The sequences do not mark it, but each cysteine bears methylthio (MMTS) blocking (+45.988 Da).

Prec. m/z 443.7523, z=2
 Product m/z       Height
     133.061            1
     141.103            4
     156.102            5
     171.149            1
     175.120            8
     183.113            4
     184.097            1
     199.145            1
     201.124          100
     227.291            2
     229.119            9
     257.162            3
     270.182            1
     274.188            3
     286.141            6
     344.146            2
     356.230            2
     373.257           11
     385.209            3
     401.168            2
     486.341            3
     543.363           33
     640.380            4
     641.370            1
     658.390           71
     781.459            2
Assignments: {"175.120": "y1", "274.188": "y2", "373.257": "y3", "486.341": "y4", "543.363": "y5", "658.390": "y6", "229.119": "b2", "344.146": "b3", "401.168": "b4", "257.162": "y2-NH3", "356.230": "y3-NH3", "640.380": "y6-H2O", "641.370": "y6-NH3", "201.124": "a2", "171.149": "internal VV-CO", "199.145": "internal VV", "270.182": "internal GIV", "286.141": "internal IDG", "385.209": "internal DGIV"}
Match: DIDGIVVR, probability 99%
Formula: C38H67N11O13
Explained intensity: 93%
Bonds covered: 6 of 7
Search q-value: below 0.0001
Protein match: DSI-1VOC (At1g07645, A0A178W443)
Residues: 124-131
Organism: Arabidopsis thaliana
Residues whose order the peaks leave open: D1-I2

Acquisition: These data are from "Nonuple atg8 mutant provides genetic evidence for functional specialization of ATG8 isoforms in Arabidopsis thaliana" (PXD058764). Organism(s): Arabidopsis thaliana. Sample details: strain: Col-0; material: seedlings, 7-day-old; extract: streptavidin pull-down of biotinylated proteins, on-bead trypsin digest. The digesting enzyme was trypsin. Instrument = Orbitrap Exploris 480; fragmentation = HCD.